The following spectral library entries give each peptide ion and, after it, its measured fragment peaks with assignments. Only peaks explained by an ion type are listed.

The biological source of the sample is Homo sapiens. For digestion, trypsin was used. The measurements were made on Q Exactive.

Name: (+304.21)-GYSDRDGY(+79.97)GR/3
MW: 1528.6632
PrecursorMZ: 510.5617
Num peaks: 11
402.163 100 y6 2+
477.901 32 precursor-H3PO4 3+
499.746 35 b6 2+
504.557 49 precursor-H2O 3+
504.892 56 precursor-H2O 3+ 13C
525.298 28 b2
528.257 17 b7 2+
532.190 91 y4
647.217 66 y5
649.772 54 b8 2+
727.357 47 b4
P(correct): 99%

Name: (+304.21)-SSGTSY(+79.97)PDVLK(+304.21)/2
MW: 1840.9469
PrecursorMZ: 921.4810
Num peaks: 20
392.244 3 b1
451.318 11 y1
479.276 2 b2
536.298 1 b3
564.402 6 y2
637.345 3 b4
663.470 9 y3
724.377 3 b5
872.489 18 precursor-H3PO4 2+
875.549 16 y5
912.472 100 precursor-H2O 2+
949.395 5 b6-H2O
967.405 7 b6
1118.575 2 y6
1161.473 3 b8-H2O
1179.484 12 b8
1278.551 6 b9
1363.677 4 y9
1391.635 11 b10
1450.710 4 y10
P(correct): 99%